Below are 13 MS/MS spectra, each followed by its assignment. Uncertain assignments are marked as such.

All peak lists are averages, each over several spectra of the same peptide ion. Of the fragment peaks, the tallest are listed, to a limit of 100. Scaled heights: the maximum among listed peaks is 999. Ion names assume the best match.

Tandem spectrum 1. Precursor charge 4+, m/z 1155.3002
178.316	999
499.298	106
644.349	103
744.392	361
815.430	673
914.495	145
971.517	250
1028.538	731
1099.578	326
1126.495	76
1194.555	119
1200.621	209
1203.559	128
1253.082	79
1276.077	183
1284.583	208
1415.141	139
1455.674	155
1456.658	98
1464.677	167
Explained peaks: y12 1028.538 | y9 815.430 | y8 744.392 | y13 1099.578 | y11 971.517 | y14 1200.621 | b23²⁺ 1284.583 | b23-NH3²⁺ 1276.077 | y10 914.495 | y5 499.298 | b9 1126.495
Likeliest peptide: QRGDFVM[+15.9949]FEGAQGTLLDIDHGTYPYVTSSN[+0.9840]TTAGGVATGSGLGPR - 60%

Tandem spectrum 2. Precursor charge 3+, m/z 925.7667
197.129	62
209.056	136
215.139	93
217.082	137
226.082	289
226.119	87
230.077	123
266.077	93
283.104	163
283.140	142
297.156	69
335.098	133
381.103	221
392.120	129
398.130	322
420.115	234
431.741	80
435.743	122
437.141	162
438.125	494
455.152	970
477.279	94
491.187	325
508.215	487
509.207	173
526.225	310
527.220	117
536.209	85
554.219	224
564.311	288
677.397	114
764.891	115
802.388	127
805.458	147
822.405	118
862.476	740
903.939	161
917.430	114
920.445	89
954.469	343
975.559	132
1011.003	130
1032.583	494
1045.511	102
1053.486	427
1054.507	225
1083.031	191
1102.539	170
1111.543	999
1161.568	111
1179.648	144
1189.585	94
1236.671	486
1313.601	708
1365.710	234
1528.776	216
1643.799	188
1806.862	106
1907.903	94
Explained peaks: y22²⁺ 1111.543 | b5 455.152 | y9 862.476 | b5-NH3 438.125 | y11 1032.583 | y13 1236.671 | y18²⁺ 954.469 | b4 398.130 | a6 526.225 | b2 226.082 | y5 564.311 | y14 1365.710 | b6 554.219 | b4-NH3 381.103 | y15 1528.776 | y21²⁺ 1083.031 | y16 1643.799 | y22-H2O²⁺ 1102.539 | b3 283.104 | b5-H2O 437.141 | y17²⁺ 903.939 | y8 805.458 | y12 1179.648 | b2-NH3 209.056 | y10 975.559 | y19²⁺ 1011.003 | internal GDG 230.077 | y16²⁺ 822.405 | a6 M+1 527.220 | y15²⁺ 764.891 | y6 677.397 | y17 1806.862 | y20-H2O²⁺ 1045.511 | y18 1907.903 | y4 477.279 | y24²⁺ 1189.585 | internal IT 215.139 | b3-NH3 266.077 | b6-H2O 536.209 | y9²⁺ 431.741 | internal IT-H2O 197.129
Likeliest peptide: Q[-17.0265]NGDGVGGSITYDYEGFGIGGAISSSKR - 99%
Protein: Outer membrane porin C (ompC, P06996) | Residues: 196-223 | Taxon: Escherichia coli | Residues whose order the peaks leave open: Q1-N2, G8-S9, G21-A22, S25-R28

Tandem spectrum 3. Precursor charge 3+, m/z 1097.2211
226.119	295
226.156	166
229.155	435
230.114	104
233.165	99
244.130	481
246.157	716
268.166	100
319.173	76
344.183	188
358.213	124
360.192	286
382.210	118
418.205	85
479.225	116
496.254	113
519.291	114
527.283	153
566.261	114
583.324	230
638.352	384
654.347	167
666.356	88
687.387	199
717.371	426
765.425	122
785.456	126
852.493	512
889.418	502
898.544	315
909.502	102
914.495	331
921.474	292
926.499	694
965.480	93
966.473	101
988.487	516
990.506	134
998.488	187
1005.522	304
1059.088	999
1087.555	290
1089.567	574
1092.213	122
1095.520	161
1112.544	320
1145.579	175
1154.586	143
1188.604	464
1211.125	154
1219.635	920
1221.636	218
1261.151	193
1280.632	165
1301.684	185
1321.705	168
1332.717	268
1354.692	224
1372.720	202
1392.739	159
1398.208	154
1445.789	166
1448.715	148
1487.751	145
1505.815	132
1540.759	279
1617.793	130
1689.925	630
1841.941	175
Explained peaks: y2 246.157 | y21²⁺ 1089.567 | y9 988.487 | y8 889.418 | y11 1188.604 | y6 717.371 | b10 1112.544 | y19²⁺ 1005.522 | y17²⁺ 921.474 | y10 1087.555 | y13 1372.720 | y24²⁺ 1261.151 | internal TLE 344.183 | y12 1301.684 | y22-NH3²⁺ 1145.579 | y17 1841.941 | internal PKEDAL 654.347 | b12 1280.632 | b10-NH3 1095.520 | b14 1448.715 | y14 1487.751 | b4 382.210 | b5-NH3 479.225 | b6-NH3 566.261 | b5 496.254 | b9-NH3 966.473 | b3 268.166 | b9-H2O 965.480 | y4 418.205
Likeliest peptide: PLGNNSWTLEPAPAPKEDALTVVGDWLGDAR - 99%
Protein: Fe(3+) dicitrate transport protein FecA (fecA, P13036) | Residues: 96-126 | Taxon: Escherichia coli | Residues whose order the peaks leave open: P1-G3, S6-W7, T8-E10, P11-A12, P13-A14, P15-E17, G24-D25, W26-L27, G28-D29, A30-R31

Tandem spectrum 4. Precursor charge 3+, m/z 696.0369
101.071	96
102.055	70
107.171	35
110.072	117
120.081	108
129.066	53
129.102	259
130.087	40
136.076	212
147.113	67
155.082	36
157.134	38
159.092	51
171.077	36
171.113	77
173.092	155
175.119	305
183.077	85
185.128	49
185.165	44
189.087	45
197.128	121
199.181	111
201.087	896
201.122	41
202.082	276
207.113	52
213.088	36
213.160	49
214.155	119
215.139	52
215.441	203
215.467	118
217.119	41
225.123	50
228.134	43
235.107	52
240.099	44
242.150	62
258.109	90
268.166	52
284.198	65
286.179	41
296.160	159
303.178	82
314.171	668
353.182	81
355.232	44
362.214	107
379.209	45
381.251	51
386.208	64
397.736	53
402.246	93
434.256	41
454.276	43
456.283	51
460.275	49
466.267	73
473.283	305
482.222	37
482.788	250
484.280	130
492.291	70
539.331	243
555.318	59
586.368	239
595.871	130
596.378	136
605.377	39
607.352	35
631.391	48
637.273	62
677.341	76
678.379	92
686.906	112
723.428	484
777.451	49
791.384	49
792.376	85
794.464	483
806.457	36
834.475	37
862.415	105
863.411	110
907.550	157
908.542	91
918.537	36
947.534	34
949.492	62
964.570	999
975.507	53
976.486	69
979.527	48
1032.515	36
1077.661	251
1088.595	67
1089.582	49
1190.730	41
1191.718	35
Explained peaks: y1 175.119 | a2 214.155 | y8 863.411 | a1 101.071 | y7 792.376 | b3-NH3 353.182 | y6 677.341 | imm E 102.055 | y9 976.486 | b2 242.150 | b2-NH3 225.123 | y10 1089.582 | y18²⁺ 979.527 | y3 434.256 | b4-NH3 482.222
Likeliest peptide: QIQEINTGILIAN[+0.9840]GADMKR - 55%; alternatively QIQEIN[+0.9840]TGILIANGADMKR - 35%
Protein: Bifunctional protein GlmU (glmU, P0ACC7) | Residues: 164-182 | Taxon: Escherichia coli

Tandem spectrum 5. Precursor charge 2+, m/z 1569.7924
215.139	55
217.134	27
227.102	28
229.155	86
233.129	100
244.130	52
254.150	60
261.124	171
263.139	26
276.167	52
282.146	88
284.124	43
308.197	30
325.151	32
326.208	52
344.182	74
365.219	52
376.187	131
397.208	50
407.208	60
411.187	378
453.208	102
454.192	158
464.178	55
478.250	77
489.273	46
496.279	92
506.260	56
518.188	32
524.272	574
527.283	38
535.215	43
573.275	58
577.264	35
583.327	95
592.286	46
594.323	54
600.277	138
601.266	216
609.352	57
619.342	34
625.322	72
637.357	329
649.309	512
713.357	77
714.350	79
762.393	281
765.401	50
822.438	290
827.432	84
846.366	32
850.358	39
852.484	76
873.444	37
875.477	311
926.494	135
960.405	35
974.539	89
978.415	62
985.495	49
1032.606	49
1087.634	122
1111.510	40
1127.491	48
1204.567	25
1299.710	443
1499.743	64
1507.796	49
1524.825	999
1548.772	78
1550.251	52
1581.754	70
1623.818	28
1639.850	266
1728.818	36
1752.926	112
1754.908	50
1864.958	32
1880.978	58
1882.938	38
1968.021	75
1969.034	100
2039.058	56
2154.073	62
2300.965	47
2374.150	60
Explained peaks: y14 1524.825 | b5 524.272 | y6 649.309 | y12 1299.710 | b4 411.187 | b6 637.357 | y8 875.477 | b8 822.438 | y7 762.393 | y15 1639.850 | y10 1087.634 | y16 1752.926 | y18 M+1 1969.034 | a5 496.279 | y9 974.539 | b3 282.146 | y4 478.250 | y18 1968.021 | b14 1499.743 | y20 2154.073 | y22 2374.150 | a3 254.150 | y3 407.208 | y17 1880.978 | a6 609.352 | b5-H2O 506.260 | y19 2039.058 | internal QGYD 464.178 | y2 276.167 | b9 985.495 | y14-NH3 1507.796 | y5 592.286 | b6-H2O 619.342
Likeliest peptide: Q[-17.0265]GIELIQGYDASQLDPQPDLVIIGNAMTR - 99%
Residues whose order the peaks leave open: Q1-I3, P16-Q17, P18-D19, T28-R29

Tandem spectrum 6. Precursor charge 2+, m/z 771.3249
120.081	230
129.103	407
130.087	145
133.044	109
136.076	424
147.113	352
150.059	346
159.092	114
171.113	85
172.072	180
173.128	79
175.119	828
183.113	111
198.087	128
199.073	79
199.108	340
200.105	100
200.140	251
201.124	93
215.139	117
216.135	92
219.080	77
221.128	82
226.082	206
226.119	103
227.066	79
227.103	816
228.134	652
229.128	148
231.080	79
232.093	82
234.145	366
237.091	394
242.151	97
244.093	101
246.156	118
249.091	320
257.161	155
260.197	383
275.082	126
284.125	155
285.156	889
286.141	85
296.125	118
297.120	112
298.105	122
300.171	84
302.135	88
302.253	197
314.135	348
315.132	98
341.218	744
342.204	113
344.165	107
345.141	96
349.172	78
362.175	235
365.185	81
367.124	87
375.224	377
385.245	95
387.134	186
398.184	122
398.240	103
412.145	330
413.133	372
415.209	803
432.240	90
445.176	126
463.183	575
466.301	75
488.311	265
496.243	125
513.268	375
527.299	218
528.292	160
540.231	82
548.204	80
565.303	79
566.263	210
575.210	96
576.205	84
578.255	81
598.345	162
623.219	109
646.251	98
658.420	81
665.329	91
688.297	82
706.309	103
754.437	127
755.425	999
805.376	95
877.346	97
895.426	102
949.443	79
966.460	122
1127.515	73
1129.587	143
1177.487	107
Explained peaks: imm Y 136.076 | y1-H2O 129.103 | b4 413.133 | y2 234.145 | y1 147.113 | y5 566.263 | y1-NH3 130.087 | y9 966.460 | b3 298.105 | b11 1177.487 | y8 895.426 | y2-H2O 216.135 | y6 665.329 | b5 576.205 | y3 365.185 | a5 548.204 | a2 199.073 | b2 227.066 | y9-NH3 949.443
Likeliest peptide: Q[-17.0265]DADYATEVSNMSK - 90%
Protein: Flagellin (fliC, P04949) | Residues: 457-470 | Taxon: Escherichia coli | Residues whose order the peaks leave open: Q1-D2, T7-E8, S10-N11

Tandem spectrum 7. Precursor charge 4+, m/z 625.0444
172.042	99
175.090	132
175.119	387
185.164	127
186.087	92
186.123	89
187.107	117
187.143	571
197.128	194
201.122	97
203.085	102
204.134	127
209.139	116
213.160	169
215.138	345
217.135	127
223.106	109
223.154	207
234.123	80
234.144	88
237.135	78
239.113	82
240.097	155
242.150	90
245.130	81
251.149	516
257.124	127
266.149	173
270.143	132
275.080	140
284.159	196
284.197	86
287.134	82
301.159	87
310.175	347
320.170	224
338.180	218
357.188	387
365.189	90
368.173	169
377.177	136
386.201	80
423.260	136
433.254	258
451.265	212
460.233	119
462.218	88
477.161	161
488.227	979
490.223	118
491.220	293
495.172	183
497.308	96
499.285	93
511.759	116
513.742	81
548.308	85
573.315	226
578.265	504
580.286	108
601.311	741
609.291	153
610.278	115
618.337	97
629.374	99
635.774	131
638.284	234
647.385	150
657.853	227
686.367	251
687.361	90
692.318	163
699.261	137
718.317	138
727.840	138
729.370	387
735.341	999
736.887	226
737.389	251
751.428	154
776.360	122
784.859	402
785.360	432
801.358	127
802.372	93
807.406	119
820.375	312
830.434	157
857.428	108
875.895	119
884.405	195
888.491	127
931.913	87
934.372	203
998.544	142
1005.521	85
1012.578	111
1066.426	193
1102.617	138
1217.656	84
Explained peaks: b4 488.227 | b5 601.311 | y9²⁺ 578.265 | y1 175.119 | b3 357.188 | b6 729.370 | a5 573.315 | y11²⁺ 692.318 | y12²⁺ 727.840 | y10²⁺ 635.774 | a4 460.233 | y15-H2O²⁺ 875.895 | b7 857.428 | b6²⁺ 365.189 | b5²⁺ 301.159 | y8²⁺ 513.742
Likeliest peptide: RAEMLQQAN[+0.9840]ALDERESFSNMR - 99%
Protein: Phosphotransferase RcsD (rcsD, P39838) | Residues: 183-203 | Taxon: Escherichia coli | Residues whose order the peaks leave open: R1-E3, A8-N9, R14-M20

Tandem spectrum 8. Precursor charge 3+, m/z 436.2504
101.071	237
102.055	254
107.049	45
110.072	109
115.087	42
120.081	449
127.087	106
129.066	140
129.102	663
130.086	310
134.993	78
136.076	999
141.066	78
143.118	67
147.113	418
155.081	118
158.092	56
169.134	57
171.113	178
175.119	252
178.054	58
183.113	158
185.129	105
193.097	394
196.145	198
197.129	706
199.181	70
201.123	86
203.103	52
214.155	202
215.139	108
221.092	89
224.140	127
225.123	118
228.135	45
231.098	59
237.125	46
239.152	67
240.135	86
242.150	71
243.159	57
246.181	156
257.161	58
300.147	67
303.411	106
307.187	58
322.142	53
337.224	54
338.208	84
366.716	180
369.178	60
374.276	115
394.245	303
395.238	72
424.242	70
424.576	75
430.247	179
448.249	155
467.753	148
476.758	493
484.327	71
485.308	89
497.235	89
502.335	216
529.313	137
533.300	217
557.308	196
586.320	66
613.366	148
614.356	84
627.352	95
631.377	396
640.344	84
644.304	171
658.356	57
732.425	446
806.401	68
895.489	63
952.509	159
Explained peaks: imm Y 136.076 | y1-H2O 129.102 | y8²⁺ 476.758 | y6 732.425 | y1 147.113 | y5 631.377 | internal GY-CO 193.097 | y1-NH3 130.086 | b4-H2O 394.245 | imm E 102.055 | a1 101.071 | y9²⁺ 533.300 | y4 502.335 | a2 214.155 | b5-H2O 557.308 | y6²⁺ 366.716 | prec-H2O³⁺ 430.247 | internal LG 171.113 | y8 952.509 | y2 246.181 | y7²⁺ 448.249 | y8-H2O²⁺ 467.753 | y5-H2O 613.366 | b2-H2O 224.140 | b2-NH3 225.123 | y3 374.276 | internal GY 221.092 | y4-NH3 485.308 | y5-NH3 614.356 | b3-NH3 338.208 | b2 242.150 | y4-H2O 484.327 | internal LG-CO 143.118 | y7 895.489 | internal TE 231.098 | y5-H2O²⁺ 307.187 | internal QK 257.161 | b6-H2O 658.356 | y4-NH3²⁺ 243.159 | b3-H2O 337.224 | internal GYT 322.142 | internal TE-CO 203.103
Likeliest peptide: QLLGYTEQKVK - 99%
Residues whose order the peaks leave open: Q1-L2

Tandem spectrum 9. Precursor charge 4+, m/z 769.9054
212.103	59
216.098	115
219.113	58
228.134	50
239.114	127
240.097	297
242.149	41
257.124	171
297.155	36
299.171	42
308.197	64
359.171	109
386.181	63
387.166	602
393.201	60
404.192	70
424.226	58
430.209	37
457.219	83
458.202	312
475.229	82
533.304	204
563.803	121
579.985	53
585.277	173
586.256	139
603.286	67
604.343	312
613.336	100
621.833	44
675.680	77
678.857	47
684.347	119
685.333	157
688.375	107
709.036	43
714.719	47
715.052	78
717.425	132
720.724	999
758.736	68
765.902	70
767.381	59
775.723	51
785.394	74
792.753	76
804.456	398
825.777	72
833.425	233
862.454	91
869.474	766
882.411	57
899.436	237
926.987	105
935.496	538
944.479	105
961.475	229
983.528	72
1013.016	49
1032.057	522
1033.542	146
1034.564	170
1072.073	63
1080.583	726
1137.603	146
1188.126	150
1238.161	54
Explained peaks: y20³⁺ 720.724 | y16²⁺ 869.474 | y20²⁺ 1080.583 | b3-NH3 387.166 | y9 935.496 | y19²⁺ 1032.057 | y8 804.456 | b4-NH3 458.202 | y6 604.343 | b2-NH3 240.097 | b8-H2O 899.436 | y5 533.304 | b5-H2O 585.277 | b2 257.124 | y10 1034.564 | b6-NH3 685.333 | y22²⁺ 1188.126 | y21²⁺ 1137.603 | b5-NH3 586.256 | y7 717.425 | b2-H2O 239.114 | b6-H2O 684.347 | internal TN 216.098 | y19³⁺ 688.375 | b17-H2O²⁺ 944.479 | y17²⁺ 926.987 | b4-H2O 457.219 | b4 475.229 | b7-H2O 785.394 | y18²⁺ 983.528 | b3 404.192 | y21³⁺ 758.736 | b5 603.286 | internal PPI 308.197 | b3-H2O 386.181 | y20-NH3²⁺ 1072.073 | internal NP 212.103 | internal FA 219.113 | y16³⁺ 579.985 | internal QV 228.134 | b18-H2O²⁺ 1013.016 | y12²⁺ 621.833 | internal AQV 299.171
Likeliest peptide: QQFAQVTNPPIDPLREAHVMSLATSIGR - 99%
Protein: Glutamate synthase [NADPH] large chain (gltB, P09831) | Residues: 508-535 | Taxon: Escherichia coli | Residues whose order the peaks leave open: P13-E16, A17-H18, T24-R28

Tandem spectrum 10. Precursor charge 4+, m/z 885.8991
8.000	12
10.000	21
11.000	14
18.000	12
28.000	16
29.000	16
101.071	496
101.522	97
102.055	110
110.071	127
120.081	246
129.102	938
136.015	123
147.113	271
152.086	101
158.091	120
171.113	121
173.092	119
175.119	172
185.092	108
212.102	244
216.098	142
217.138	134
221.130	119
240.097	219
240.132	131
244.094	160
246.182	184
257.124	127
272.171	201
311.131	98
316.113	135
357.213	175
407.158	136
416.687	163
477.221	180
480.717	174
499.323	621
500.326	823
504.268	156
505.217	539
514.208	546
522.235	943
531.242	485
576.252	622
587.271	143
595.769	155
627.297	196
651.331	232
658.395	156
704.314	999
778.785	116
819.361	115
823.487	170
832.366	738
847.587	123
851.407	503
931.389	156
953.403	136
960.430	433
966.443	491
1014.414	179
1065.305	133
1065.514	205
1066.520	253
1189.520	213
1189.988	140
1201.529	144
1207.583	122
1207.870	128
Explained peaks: b6 704.314 | b9-H2O²⁺ 522.235 | y1-H2O 129.102 | b7 832.366 | b5 576.252 | b4 505.217 | y7 851.407 | imm Q 101.071 | y8 966.443 | b9²⁺ 531.242 | b8 960.430 | y1 147.113 | y9 M+1 1066.520 | imm F 120.081 | a2 212.102 | y5 651.331 | b2 240.097 | b11 1189.520 | y9 1065.514 | y2 246.182 | a4 477.221 | y3-H2O 357.213 | b8²⁺ 480.717 | b7²⁺ 416.687 | internal GAD 244.094 | y4 504.268 | internal DAE 316.113 | imm H 110.071 | internal QQ 257.124 | internal TA 173.092 | imm E 102.055
Likeliest peptide: Q[-17.0265]QQHAQQQTAGADASANNAKDDDVVDAEFEEVK - 99%
Protein: Chaperone protein DnaK (dnaK, P0A6Y8) | Residues: 603-635 | Taxon: Escherichia coli | Residues whose order the peaks leave open: Q1-Q2, Q3-H4, A10-G11, A12-V24, A27-E28

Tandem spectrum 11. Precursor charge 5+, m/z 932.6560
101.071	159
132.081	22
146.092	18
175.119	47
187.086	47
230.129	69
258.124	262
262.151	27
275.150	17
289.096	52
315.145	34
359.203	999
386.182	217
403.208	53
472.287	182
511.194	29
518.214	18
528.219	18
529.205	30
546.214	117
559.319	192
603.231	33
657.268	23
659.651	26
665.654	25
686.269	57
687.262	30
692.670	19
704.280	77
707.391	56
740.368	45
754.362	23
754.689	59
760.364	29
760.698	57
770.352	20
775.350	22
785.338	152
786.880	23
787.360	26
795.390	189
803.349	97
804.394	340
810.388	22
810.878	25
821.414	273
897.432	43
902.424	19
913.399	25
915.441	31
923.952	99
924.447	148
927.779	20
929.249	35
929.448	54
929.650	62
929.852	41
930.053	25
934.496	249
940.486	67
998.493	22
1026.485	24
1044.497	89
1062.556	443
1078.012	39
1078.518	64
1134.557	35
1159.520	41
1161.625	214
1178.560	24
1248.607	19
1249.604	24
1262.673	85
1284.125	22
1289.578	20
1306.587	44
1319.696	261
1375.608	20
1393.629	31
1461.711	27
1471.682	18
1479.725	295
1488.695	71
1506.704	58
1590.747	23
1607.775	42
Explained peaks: a1 101.071 | b16-H2O²⁺ 924.447 | y16²⁺ 940.486 | y18²⁺ M+1 1078.518 | prec-NH3⁵⁺ M+2 929.650 | b20³⁺ M+1 760.698 | prec-NH3⁵⁺ M+1 929.448 | y1 175.119 | prec-NH3⁵⁺ M+3 929.852 | y18²⁺ 1078.012 | y19²⁺ 1134.557 | prec-NH3⁵⁺ 929.249 | b20³⁺ 760.364 | y25²⁺ 1461.711 | b27³⁺ 1026.485 | y22²⁺ 1284.125 | y21²⁺ 1248.607
Likeliest peptide: QAFHDASFMLRPAHQQQVADILC[+57.0215]DPEASENDKYVALQFLR - 90%
Residues whose order the peaks leave open: Q1-Q15, Q16-V18, C23-D24, P25-A27, S28-L39

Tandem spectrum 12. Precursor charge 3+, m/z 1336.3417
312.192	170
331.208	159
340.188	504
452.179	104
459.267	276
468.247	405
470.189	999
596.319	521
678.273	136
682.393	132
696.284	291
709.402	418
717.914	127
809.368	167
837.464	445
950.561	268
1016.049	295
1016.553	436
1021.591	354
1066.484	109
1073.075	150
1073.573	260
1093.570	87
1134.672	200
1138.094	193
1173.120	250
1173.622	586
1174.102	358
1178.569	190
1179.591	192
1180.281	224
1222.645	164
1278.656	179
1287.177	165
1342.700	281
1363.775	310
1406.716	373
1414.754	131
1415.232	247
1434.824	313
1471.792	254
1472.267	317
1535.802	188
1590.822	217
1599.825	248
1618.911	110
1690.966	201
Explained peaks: b5 470.189 | y22²⁺ 1173.622 | y5 596.319 | internal PEI 340.188 | y7 837.464 | y19²⁺ M+1 1016.553 | y6 709.402 | internal PEIQ 468.247 | y26-NH3²⁺ 1406.716 | y9 1021.591 | y13 1434.824 | y12 1363.775 | y19²⁺ 1016.049 | b7 696.284 | y25-NH3²⁺ 1342.700 | y4 459.267 | y8 950.561 | y20²⁺ 1073.573 | y27²⁺ 1471.792 | y29²⁺ 1599.825 | y26²⁺ 1415.232 | y29-H2O²⁺ 1590.822 | y10 1134.672 | y21²⁺ 1138.094 | b11 M+1 1179.591 | b11 1178.569 | y28²⁺ 1535.802 | y24-NH3²⁺ 1278.656 | b8 809.368 | y24²⁺ 1287.177 | y3 331.208 | b7-H2O 678.273 | y12²⁺ 682.393 | y13²⁺ 717.914 | y15 1618.911 | b5-H2O 452.179
Likeliest peptide: Q[-17.0265]AADTPEIQQLQQQVAEN[+0.9840]PEDAALATQLALQLHQVGR - 99%
Protein: Chaperedoxin (cnoX, P77395) | Residues: 195-231 | Taxon: Escherichia coli | Residues whose order the peaks leave open: Q1-T5, P6-E7, Q14-V15, P19-A22, A23-L24, T26-Q27, V35-R37

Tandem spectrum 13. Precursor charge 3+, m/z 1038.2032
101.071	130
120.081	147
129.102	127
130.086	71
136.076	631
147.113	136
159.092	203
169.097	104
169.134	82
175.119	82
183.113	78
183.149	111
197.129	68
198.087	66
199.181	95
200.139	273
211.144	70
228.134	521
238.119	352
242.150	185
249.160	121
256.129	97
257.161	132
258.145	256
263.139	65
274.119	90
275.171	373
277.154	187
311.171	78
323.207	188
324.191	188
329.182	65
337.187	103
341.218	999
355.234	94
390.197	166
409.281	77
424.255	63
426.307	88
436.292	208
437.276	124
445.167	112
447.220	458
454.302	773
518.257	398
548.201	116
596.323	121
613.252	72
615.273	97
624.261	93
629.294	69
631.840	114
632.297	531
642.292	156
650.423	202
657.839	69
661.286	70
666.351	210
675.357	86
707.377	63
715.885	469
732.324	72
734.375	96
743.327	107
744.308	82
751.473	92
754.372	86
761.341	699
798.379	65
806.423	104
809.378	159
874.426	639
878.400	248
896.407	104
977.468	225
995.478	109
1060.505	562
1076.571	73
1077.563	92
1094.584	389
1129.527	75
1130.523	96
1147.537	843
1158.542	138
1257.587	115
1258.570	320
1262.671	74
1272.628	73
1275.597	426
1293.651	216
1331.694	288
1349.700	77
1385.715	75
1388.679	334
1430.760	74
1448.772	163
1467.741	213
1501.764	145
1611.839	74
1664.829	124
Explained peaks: b3 341.218 | y10 1147.537 | b4 454.302 | y7 761.341 | y8 874.426 | imm Y 136.076 | y9 1060.505 | y6 632.297 | b2 228.134 | y4 447.220 | y11 1275.597 | y5 518.257 | b10 1094.584 | y2 275.171 | internal PAS-H2O 238.119 | y12 1388.679 | y11-NH3 1258.570 | b13-H2O 1331.694 | a2 200.139 | y2-NH3 258.145 | b4-H2O 436.292 | imm W 159.092 | b6 650.423 | b3-H2O 323.207 | b3-NH3 324.191 | internal YL 277.154 | internal IQ 242.150 | y3 390.197 | b14 1448.772 | y13 1501.764 | y1 147.113 | y2-H2O 257.161 | a1 101.071 | y1-H2O 129.102 | y14 1664.829 | b4-NH3 437.276 | internal YL-CO 249.160 | y11-H2O 1257.587 | internal TNND 445.167 | internal LP-CO 183.149 | y7-H2O 743.327 | internal PA 169.097 | y6-NH3 615.273 | internal PAS 256.129 | y10-H2O M+1 1130.523 | internal LIQ 355.234 | b10-NH3 1077.563 | b7 751.473 | internal SW 274.119 | a4 426.307 | internal PV-CO 169.134 | y7-NH3 744.308 | internal IQS-H2O 311.171 | b13 1349.700 | y10-H2O 1129.527 | b12 1262.671 | b14-H2O 1430.760 | b15 1611.839 | y23-H2O²⁺ 1272.628 | b10-H2O 1076.571 | y1-NH3 130.086 | internal LP 211.144 | y11-H2O²⁺ 629.294 | internal PV 197.129 | internal IQS 329.182 | internal VY 263.139
Likeliest peptide: QVLLPVTNNDPASVYLIQSWIENAGDQK - 99%
Residues whose order the peaks leave open: Q1-V2, P5-V6, N8-D10, P11-A12

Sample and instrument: Material from Escherichia coli was analysed. For these spectra the fragmentation method was HCD.